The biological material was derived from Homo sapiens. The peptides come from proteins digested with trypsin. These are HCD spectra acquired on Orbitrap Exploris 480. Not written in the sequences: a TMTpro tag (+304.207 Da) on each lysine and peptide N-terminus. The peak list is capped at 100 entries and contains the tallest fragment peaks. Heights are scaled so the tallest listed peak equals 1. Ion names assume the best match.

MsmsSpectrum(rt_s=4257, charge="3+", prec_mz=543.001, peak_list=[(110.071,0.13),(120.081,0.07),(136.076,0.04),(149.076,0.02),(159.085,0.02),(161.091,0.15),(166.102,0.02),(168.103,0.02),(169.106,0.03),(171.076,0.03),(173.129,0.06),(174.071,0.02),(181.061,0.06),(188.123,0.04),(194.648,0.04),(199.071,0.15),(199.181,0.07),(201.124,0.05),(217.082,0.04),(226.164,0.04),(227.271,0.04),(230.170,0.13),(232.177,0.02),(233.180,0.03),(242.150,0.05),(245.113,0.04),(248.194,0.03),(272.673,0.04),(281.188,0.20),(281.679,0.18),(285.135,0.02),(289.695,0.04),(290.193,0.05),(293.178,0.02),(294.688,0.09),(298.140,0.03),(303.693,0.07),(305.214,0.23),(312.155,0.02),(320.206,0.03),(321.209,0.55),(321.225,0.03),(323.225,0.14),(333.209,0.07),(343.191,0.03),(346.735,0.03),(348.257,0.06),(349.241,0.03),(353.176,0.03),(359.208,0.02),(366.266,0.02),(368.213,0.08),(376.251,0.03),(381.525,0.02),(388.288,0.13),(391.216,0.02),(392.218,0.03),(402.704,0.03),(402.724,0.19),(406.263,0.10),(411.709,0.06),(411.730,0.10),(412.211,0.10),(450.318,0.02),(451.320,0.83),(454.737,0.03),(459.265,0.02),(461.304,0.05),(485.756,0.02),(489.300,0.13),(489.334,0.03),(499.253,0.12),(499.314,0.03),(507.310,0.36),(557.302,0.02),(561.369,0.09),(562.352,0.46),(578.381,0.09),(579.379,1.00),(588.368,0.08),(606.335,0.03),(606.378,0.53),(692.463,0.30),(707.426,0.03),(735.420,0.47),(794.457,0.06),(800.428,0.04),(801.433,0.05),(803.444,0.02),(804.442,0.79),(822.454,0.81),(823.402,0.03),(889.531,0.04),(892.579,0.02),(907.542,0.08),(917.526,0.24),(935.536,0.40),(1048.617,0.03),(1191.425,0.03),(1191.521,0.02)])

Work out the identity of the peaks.
451.32 = y_1+ +K; 226.16 = y_1++; 579.38 = y_2+ +Q; 290.19 = y_2++; 692.46 = y_3+ +I; 346.74 = y_3++; 892.58 = y_5+ +SL; 406.26 = b_1+ +T; 507.31 = b_2+ +T; 606.38 = b_3+ +V; 735.42 = b_4+ +E; 822.45 = b_5+ +S; 935.54 = b_6+ +L; 1048.62 = b_7+ +I; 561.37 = y_2-H2O+; 562.35 = y_2-NH3+; 281.68 = y_2-NH3++; 489.30 = b_2-H2O+; 588.37 = b_3-H2O+; 804.44 = b_5-H2O+; 917.53 = b_6-H2O+; 578.38 = a_3+; 707.43 = a_4+; 794.46 = a_5+; 907.54 = a_6+; 173.13 = int(TV-CO); 199.07 = int(ES-H2O); 201.12 = int(TV); 217.08 = int(ES); 242.15 = int(IQ); 305.21 = intact tag

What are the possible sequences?
TTVESLIQK
Probability correct: 99%
Could also be: none close

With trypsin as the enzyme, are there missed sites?
No, none.

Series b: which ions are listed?
b1, b2, b3, b4, b5, b6 and b7.

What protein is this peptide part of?
F-BAR domain only protein 2 (FCHO2, Q0JRZ9), residues 245 to 253.